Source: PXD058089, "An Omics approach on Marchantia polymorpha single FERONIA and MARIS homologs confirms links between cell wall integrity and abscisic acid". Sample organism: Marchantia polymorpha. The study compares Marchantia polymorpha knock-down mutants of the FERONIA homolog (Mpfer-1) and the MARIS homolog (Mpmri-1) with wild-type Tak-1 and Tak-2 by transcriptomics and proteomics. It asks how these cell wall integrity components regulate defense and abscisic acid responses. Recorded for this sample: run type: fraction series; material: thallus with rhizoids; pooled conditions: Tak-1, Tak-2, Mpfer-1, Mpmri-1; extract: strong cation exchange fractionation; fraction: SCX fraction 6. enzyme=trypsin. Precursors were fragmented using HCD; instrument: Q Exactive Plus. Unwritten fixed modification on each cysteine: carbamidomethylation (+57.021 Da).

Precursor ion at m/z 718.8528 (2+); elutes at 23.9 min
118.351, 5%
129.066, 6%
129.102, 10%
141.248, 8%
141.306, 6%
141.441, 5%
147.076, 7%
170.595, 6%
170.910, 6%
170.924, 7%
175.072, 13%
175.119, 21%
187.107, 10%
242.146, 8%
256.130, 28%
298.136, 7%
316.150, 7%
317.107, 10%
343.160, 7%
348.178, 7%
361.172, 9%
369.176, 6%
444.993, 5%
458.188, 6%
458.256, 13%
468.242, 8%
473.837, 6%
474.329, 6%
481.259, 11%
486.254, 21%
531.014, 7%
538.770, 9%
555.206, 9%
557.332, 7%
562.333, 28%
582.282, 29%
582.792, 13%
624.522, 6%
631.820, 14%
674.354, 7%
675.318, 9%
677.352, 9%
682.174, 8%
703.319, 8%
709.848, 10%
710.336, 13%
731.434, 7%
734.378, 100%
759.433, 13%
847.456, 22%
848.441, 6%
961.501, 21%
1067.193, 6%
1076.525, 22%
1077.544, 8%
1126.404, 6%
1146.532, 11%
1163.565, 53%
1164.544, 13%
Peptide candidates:
1. SSVSDNIGDTGTKR, almost certain, 99%
Matched intensity: 63%; Species: Marchantia polymorpha; Residues whose order the peaks leave open: T10-K13
Peak labels: a2 at 147.076, b2 at 175.072, y1 at 175.119, int SV at 187.107, b3-H2O at 256.130, int SDN at 317.107, b4-H2O at 343.160, b4 at 361.172, b5-H2O at 458.188, y9++ at 481.259, y10++ at 538.770, y5 at 562.333, y11++ at 582.282, y12++ at 631.820, y6 at 677.352, b7 at 703.319, precursor-H2O++ at 709.848, precursor-NH3++ at 710.336, y7 at 734.378, y8 at 847.456, y9 at 961.501, y10 at 1076.525, y11-NH3 at 1146.532, y11 at 1163.565